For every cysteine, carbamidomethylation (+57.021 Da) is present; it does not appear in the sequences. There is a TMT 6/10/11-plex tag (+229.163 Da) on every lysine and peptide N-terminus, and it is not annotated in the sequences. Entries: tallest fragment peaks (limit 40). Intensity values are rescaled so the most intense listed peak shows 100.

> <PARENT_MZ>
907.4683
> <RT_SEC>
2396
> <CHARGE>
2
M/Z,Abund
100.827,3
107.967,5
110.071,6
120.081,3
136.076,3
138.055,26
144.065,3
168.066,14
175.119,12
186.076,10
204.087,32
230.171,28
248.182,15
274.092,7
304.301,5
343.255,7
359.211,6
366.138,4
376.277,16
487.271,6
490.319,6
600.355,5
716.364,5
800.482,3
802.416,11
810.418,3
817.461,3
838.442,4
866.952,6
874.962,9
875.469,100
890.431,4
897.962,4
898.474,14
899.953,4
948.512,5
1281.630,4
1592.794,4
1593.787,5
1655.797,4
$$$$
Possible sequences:
  EQLSDM(ox)MMINK (35%)
  EQLSDMM(ox)MINK (35%)
  EQLSDMMM(ox)INK (25%)
The peaks do not settle the modification site.
Organism: Rattus norvegicus
Identified fragments, taking the likeliest candidate: prec-CH4SO²⁺ at 875.469, whole tag at 230.171, y1 at 376.277, b5 at 802.416, y2 at 490.319, b2 at 487.271, b1 at 359.211, b3 at 600.355

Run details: Organism of origin: Rattus norvegicus. Sample details: material: adenohypophysis; multiplexed conditions: negative control and GnRH (gonadorelin) treated. Protein cleavage by trypsin. Acquisition: HCD on Q Exactive HF.